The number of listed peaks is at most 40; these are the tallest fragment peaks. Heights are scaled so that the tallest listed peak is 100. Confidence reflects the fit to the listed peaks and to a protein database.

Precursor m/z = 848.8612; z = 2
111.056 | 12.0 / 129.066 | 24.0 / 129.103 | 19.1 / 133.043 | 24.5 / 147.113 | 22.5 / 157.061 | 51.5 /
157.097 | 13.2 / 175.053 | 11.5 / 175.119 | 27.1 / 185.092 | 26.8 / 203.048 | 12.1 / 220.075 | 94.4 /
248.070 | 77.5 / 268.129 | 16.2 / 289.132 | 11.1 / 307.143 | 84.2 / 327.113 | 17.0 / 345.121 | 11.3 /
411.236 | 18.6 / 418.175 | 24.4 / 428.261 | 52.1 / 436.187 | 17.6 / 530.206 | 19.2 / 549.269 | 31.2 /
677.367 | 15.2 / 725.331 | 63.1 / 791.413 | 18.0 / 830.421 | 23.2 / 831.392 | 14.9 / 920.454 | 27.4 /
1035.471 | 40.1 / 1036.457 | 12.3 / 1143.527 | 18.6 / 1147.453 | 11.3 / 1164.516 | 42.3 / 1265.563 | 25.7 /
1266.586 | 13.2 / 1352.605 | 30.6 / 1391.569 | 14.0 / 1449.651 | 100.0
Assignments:
147.11 y1
307.14 y2
436.19 y3
549.27 y4
677.37 y5
791.41 y6
920.45 y7
1035.47 y8
1164.52 y9
1265.56 y10
1352.61 y11
1449.65 y12
725.33 y12 2+
248.07 b2
345.12 b3
129.10 y1-H2O
289.13 y2-H2O
418.18 y3-H2O
327.11 b3-H2O
133.04 a1
220.08 a2
157.10 int. SP-CO
185.09 int. SP
530.21 int. PSTED
Assignment: C[Carbamidomethyl]SPSTEDENKLEC[Carbamidomethyl]K (0.99)
Mods: carbamidomethylation on C1 and carbamidomethylation on C13 | Monoisotopic mass: 1695.7080 Da | Precursor error: -0.1 ppm | Share of listed intensity explained: 72% | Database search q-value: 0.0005 | Protein: Stabilin-2 (STAB2, Q8WWQ8) | Precursor neutral mass: 1695.708 Da | Stretches of unproven order: C1-S2

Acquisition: The sample under study is from Homo sapiens. The sample: material: cultured cells incubated with human plasma; treatment: human plasma and biotin (TurboID proximity labeling); extract: streptavidin pull-down of biotinylated proteins. Digestion protease: trypsin. For these measurements the instrument was Q Exactive and fragmentation was done by HCD.